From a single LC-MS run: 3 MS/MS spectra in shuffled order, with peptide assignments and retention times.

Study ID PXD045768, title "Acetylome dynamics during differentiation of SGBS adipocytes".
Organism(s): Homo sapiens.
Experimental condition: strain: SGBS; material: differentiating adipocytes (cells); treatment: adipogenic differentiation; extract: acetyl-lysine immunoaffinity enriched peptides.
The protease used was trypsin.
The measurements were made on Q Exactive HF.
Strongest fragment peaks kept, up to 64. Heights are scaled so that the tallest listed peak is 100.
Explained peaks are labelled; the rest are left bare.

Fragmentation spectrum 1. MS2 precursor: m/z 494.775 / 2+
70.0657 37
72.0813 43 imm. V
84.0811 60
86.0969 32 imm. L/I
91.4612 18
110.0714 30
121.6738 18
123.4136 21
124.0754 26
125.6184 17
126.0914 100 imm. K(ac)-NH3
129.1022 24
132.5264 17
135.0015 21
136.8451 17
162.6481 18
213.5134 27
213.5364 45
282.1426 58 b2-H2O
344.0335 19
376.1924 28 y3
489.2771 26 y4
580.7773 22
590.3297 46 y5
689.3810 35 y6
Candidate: EK[Acetyl]VTISNR, 99%
tR = 22.6 min

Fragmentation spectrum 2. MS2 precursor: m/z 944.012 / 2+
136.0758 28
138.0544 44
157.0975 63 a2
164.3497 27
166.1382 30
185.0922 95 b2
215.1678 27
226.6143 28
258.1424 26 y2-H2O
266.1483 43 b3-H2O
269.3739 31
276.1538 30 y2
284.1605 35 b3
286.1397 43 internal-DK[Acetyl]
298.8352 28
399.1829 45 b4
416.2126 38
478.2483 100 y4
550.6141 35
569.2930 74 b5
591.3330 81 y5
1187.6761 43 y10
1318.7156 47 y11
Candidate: SPVDK[Acetyl]MQLLEIITTEK, 99%
tR = 108.1 min

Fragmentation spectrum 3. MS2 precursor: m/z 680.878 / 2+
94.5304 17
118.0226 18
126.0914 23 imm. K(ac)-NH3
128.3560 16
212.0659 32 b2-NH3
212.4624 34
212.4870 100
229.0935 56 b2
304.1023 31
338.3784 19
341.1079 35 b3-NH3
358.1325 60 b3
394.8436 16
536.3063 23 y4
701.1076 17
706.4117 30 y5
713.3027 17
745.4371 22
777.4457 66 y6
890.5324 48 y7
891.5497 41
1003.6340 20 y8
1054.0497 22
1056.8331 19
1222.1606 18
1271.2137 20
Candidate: NNELLAK[Acetyl]FLEK, 99%
tR = 87.2 min